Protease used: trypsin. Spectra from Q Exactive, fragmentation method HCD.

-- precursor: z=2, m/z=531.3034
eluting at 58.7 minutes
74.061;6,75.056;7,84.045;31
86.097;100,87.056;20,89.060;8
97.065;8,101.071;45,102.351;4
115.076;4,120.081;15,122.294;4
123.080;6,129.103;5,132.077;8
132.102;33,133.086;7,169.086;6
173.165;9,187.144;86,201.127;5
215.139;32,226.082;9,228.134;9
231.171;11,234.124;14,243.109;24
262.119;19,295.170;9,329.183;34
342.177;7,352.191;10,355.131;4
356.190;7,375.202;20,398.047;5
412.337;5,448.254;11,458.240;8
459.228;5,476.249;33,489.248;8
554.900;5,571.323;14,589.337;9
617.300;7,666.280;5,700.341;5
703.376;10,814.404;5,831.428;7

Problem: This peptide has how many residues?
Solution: 9 amino acid residues.

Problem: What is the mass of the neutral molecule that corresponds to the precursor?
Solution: Taking the proton mass 1.00728 off the m/z and then multiplying by 2 gives 1060.592 Da.

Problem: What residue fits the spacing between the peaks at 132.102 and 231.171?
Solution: For a gap of 99.069, the match is valine (V), with residue mass 99.068.

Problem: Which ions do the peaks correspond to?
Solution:
- a1, 74.061
- immonium Q-NH3, 84.045
- immonium L/I, 86.097
- immonium N, 87.056
- immonium Q, 101.071
- immonium F, 120.081
- y1, 132.102
- a2, 187.144
- b2, 215.139
- internal IN, 228.134
- y2, 231.171
- internal NF-CO, 234.124
- internal NQ, 243.109
- internal NF, 262.119
- b3, 329.183
- internal NQV, 342.177
- internal LNQ, 356.190
- internal INF, 375.202
- a4, 448.254
- b4-H2O, 458.240
- b4-NH3, 459.228
- b4, 476.249
- internal NFLN, 489.248
- b5-H2O, 571.323
- b5, 589.337
- b6, 703.376
- b7-NH3, 814.404
- b7, 831.428

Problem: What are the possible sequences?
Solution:
* TINFLNQVL: 99%

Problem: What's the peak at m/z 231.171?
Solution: Ion y2 is the peak at m/z 231.171: the last 2 residues (VL), charge 1+.

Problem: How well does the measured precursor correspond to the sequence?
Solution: Calc. m/z 531.3031, error +0.5 ppm.

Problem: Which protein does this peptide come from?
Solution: ABC transporter, ATP-binding protein (ANACAC_00232, B0M9L3, Anaerostipes caccae), residues 241 to 249.

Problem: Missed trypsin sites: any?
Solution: The peptide contains none.